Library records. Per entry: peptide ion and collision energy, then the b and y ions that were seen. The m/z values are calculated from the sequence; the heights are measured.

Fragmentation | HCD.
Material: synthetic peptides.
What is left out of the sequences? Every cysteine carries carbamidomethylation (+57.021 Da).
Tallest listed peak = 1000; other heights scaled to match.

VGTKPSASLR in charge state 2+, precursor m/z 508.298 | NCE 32
630.357 (1000) <y6>
458.764 (133) <y9++>
175.119 (115) <y1>
379.730 (83) <y7++>
533.304 (50) <y5>
758.452 (33) <y7>
258.145 (29) <b3>
157.097 (26) <b2>
430.253 (25) <y8++>
859.500 (24) <y8>
916.521 (20) <y9>
315.682 (15) <y6++>
421.243 (15) <b9++>

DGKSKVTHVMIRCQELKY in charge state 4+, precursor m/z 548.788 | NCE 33
182.081 (1000) <y1>
590.631 (410) <b15+++>
427.230 (250) <b8++>
310.176 (225) <y2>
885.443 (224) <b15++>
670.347 (208) <y10++>
620.812 (201) <y9++>
631.334 (191) <y15+++>
476.764 (165) <b9++>
628.326 (153) <b16+++>
671.024 (116) <b17+++>
516.278 (114) <b5>
941.985 (93) <b16++>
547.617 (93) <b14+++>
542.284 (89) <b10++>
492.920 (82) <y11+++>
789.400 (67) <y12++>
738.876 (61) <y11++>
388.183 (57) <b4>
853.453 (43) <b8>
838.934 (42) <y13++>
555.292 (38) <y8++>
615.346 (38) <b6>
301.151 (37) <b3>
716.394 (36) <b7>
423.260 (35) <y3>
602.324 (33) <y14+++>
820.922 (33) <b14++>
173.056 (32) <b2>
526.602 (30) <y12+++>
674.033 (26) <y16+++>
358.701 (22) <b7++>
498.750 (16) <y7++>
451.587 (13) <b12+++>
447.234 (11) <y10+++>
308.177 (10) <b6++>

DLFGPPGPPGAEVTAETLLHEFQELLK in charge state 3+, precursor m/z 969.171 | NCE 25
1188.626 (1000) <y22++>
1111.589 (809) <y20++>
1237.152 (548) <y23++>
1265.663 (392) <y24++>
229.118 (352) <b2>
433.208 (310) <b4>
1140.099 (286) <y21++>
684.335 (246) <b7>
376.187 (203) <b3>
530.261 (154) <b5>
1043.552 (141) <y8>
1063.062 (106) <y19++>
906.493 (83) <y7>
777.451 (72) <y6>
685.888 (48) <y11++>
627.314 (44) <b6>
147.113 (37) <y1>
522.280 (36) <y8++>
260.197 (31) <y2>
1156.636 (31) <y9>
1014.536 (29) <y18++>

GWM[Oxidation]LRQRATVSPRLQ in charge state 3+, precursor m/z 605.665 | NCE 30
147.076 (1000) <y1>
578.333 (425) <y10++>
651.840 (305) <b11++>
778.417 (297) <b13++>
244.108 (235) <b2>
513.314 (214) <y4>
871.500 (214) <y8>
472.748 (201) <b7++>
260.160 (194) <y2>
514.304 (158) <y9++>
699.415 (155) <y6>
800.462 (152) <y7>
257.161 (67) <y4++>

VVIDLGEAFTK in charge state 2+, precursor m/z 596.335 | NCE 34
993.525 (1000) <y9>
199.144 (906) <b2>
880.441 (800) <y8>
652.330 (573) <y6>
765.414 (572) <y7>
466.266 (283) <y4>
395.229 (238) <y3>
248.160 (157) <y2>
427.255 (106) <b4>
1092.594 (91) <y10>
595.309 (89) <y5>
147.113 (53) <y1>
312.228 (38) <b3>
383.211 (16) <y7++>
497.266 (12) <y9++>
540.339 (6) <b5>